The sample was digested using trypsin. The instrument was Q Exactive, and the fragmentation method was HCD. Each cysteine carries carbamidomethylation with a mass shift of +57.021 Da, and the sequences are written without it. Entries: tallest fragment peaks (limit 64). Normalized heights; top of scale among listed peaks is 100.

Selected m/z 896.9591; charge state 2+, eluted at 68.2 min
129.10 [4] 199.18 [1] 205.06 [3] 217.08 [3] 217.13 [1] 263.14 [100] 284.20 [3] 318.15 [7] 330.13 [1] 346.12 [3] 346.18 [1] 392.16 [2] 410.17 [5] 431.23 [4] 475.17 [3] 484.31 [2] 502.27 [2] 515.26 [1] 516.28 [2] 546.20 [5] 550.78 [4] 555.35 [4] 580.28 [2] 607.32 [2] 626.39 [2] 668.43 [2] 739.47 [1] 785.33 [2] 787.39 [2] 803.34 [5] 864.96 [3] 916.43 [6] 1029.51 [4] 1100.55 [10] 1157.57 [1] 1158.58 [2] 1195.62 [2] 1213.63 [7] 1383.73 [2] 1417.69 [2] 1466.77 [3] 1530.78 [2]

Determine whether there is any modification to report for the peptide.
Yes, the peptide is modified: oxidation on M14.

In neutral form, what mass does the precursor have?
Taking the proton mass 1.00728 off the m/z and then multiplying by 2 gives 1791.904 Da.

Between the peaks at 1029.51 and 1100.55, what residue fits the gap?
The gap comes to 71.04. The residue that fits is alanine (A), residue mass 71.04.

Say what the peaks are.
mz,ion
263.14,y2
410.17,y3
580.28,y5
217.08,b2
346.12,b3
475.17,b4
546.20,b5
803.34,b7
916.43,b8
1029.51,b9
515.26,b9^2+
1100.55,b10
550.78,b10^2+
1213.63,b11
607.32,b11^2+
1383.73,b13
1530.78,b14
346.18,y3-CH4SO
392.16,y3-H2O
516.28,y5-CH4SO
785.33,b7-H2O
1195.62,b11-H2O
1466.77,b14-CH4SO
864.96,p-CH4SO^2+
205.06,int. GM(+15.99)
284.20,int. LLG
318.15,int. LGM(+15.99)
330.13,int. EEA
431.23,int. LLGM(+15.99)
484.31,int. KELL

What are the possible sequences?
TDEEAKELLALLGM(+15.99)PF
Estimated confidence: 99%

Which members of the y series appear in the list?
y2, y3 and y5.

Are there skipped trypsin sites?
The enzyme failed to cut after K6, giving a count of 1.

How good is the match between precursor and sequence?
Calculated m/z: 896.9555; error: +4.0 ppm.